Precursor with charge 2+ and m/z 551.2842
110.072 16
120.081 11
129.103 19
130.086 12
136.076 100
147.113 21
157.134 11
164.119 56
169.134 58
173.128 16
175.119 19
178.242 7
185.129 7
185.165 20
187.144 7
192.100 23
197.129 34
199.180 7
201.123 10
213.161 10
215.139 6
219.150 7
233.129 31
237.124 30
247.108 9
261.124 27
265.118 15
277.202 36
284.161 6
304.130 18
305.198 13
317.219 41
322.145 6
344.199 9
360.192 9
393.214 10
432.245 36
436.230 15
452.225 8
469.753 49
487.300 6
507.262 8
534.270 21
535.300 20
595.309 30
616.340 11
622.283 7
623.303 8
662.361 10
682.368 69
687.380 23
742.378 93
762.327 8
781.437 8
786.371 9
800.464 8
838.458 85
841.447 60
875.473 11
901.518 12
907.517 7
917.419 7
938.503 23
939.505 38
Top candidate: YPFVYDLGK, 0.90; YPVFYDLGK, 0.10
The peaks leave doubt about the order of one residue pair.
Calculated monoisotopic mass: 1100.5542 Da
Precursor mass error: -0.4 ppm
Intensity explained: 33%
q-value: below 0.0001
Precursor neutral mass: 1100.554 Da
Order not fixed by the main ion series: F3-V4, L7-G8
Annotated peaks under the best match: 120.08 imm. F, 129.10 y1-H2O, 130.09 y1-NH3, 136.08 imm. Y, 147.11 y1, 233.13 a2, 261.12 b2, 317.22 y3, 344.20 PFV internal, 432.25 y4, 469.75 y8++, 507.26 b4, 595.31 y5, 841.45 y7, 938.50 y8
Probably mixed in: YTGVFVFNR, 2+, precursor 551.79. Ions: 175.12 y1, 265.12 b2, 436.23 y3, 535.30 y4, 682.37 y5, 781.44 y6, 838.46 y7, 939.51 y8

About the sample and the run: The material is from Moorella thermoacetica ATCC 39073. Digestion protease: trypsin. Acquisition: HCD on Orbitrap Fusion Lumos.